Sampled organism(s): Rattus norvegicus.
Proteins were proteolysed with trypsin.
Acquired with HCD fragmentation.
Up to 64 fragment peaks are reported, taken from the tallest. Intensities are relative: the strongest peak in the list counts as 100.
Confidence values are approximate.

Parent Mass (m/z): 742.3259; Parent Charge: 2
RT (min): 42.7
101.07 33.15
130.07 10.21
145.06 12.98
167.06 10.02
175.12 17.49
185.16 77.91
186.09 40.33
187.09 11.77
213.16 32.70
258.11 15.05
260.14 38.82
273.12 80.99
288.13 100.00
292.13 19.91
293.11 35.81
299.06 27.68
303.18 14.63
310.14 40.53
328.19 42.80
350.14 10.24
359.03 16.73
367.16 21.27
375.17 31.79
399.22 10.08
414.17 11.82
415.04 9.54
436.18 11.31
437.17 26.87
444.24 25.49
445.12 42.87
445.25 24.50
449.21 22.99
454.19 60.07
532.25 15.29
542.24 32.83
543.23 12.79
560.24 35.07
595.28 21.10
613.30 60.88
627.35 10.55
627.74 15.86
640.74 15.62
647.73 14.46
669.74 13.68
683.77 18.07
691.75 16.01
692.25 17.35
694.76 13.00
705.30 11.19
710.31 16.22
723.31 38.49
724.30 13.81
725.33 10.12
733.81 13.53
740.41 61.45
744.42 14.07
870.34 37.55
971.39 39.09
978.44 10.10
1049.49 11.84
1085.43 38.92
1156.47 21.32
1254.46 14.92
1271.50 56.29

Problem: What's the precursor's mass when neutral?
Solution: It comes to 1482.637 Da, via (m/z − 1.00728) × 2.

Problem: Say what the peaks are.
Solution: 185.16 a2; 1271.50 y10; 328.19 b3; 971.39 y7; 1085.43 y8; 870.34 y6; 101.07 immonium Q; 213.16 b2; 1156.47 y9; 595.28 y4; 175.12 y1; 710.31 y5; 627.74 y10-NH3++; 1254.46 y10-NH3; 303.18 y2; 733.81 p-NH3++; 399.22 b4

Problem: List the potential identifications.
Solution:
- VLDANTC[+57.0215]DYEQR	99%

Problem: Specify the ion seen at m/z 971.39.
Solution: m/z 971.39 represents y7, namely the last 7 residues (TCDYEQR), charge 1+.